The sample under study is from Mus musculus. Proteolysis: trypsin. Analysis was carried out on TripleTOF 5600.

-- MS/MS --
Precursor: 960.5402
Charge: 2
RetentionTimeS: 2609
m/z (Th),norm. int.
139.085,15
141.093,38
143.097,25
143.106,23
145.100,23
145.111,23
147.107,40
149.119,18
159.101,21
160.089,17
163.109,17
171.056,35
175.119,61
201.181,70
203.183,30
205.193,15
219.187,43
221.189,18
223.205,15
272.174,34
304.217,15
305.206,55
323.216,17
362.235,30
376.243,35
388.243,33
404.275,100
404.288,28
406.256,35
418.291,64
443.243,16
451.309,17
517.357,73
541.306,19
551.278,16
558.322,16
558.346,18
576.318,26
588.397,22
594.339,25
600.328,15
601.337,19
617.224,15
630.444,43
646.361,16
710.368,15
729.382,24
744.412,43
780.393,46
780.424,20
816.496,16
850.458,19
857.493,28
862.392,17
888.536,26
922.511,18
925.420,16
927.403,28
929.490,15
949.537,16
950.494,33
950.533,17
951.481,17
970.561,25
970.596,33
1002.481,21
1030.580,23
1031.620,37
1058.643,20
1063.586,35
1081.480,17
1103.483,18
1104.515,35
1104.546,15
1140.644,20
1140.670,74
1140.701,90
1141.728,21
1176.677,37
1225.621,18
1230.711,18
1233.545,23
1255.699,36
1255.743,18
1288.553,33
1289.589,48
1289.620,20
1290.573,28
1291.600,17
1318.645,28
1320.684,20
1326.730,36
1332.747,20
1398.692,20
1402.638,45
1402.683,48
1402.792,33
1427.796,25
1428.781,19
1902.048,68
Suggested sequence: [iTRAQ8plex]-TSTADGLLLWQGVVR (99%)
PTMs: an iTRAQ 8-plex tag on the N-terminus | Error: -6.5 ppm | Bonds covered: 10 of 14 | Protein match: Basement membrane-specific heparan sulfate proteoglycan core protein (Hspg2, Q05793) | Location: 3553-3567 | Order not shown by the fragments: G6-L7, Q11-V14
Peaks accounted for: y10 at 1140.701, y1 at 175.119, b5 at 780.393, y6 at 744.412, b9 at 1176.677, y12 at 1326.730, y11 at 1255.699, b1 at 406.256, b8 at 1063.586, y8 at 970.596, b7 at 950.494, y7 at 857.493, b3 at 594.339, y13 at 1427.796, y5-NH3 at 541.306, a7 at 922.511, y5 at 558.346